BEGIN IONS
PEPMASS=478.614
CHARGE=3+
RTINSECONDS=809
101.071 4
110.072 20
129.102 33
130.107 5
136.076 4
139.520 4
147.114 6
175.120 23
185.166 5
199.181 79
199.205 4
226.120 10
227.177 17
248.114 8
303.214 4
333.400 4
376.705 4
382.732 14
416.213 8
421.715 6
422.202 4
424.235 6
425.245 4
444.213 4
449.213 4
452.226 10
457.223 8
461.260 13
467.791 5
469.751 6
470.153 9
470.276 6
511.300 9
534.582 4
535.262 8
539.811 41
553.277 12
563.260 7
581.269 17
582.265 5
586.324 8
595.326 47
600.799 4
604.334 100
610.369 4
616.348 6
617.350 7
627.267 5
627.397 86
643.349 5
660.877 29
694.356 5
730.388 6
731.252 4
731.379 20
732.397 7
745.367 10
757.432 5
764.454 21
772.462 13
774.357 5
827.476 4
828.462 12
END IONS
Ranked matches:
  IIEGSGLHPQVKR, very high
PTMs: none; Intensity explained: 60%; Bonds covered: 9 of 12; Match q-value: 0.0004
Annotation: 101.071 = Imm-Q | 110.072 = Imm-H | 175.120 = y1 | 199.181 = a2 | 226.120 = internal-PQ | 227.177 = b2 | 303.214 = y2 | 382.732 = y6(2+) | 467.791 = y8(2+) | 511.300 = y9(2+) | 539.811 = y10(2+) | 595.326 = y11-H2O(2+) | 604.334 = y11(2+) | 610.369 = y5-NH3 | 627.397 = y5 | 660.877 = y12(2+) | 764.454 = y6

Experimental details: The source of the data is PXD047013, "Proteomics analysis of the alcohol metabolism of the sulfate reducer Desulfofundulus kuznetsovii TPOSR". Organism: Desulfofundulus sp. TPOSR. Conditions of this sample: strain: TPOSR (DSM 110707); genome: GCF_011393055.1; material: cells; treatment: lactate (20 mM) as electron donor; time: mid-exponential phase. Digested with trypsin. Instrument = Orbitrap Exploris 480; fragmentation = HCD.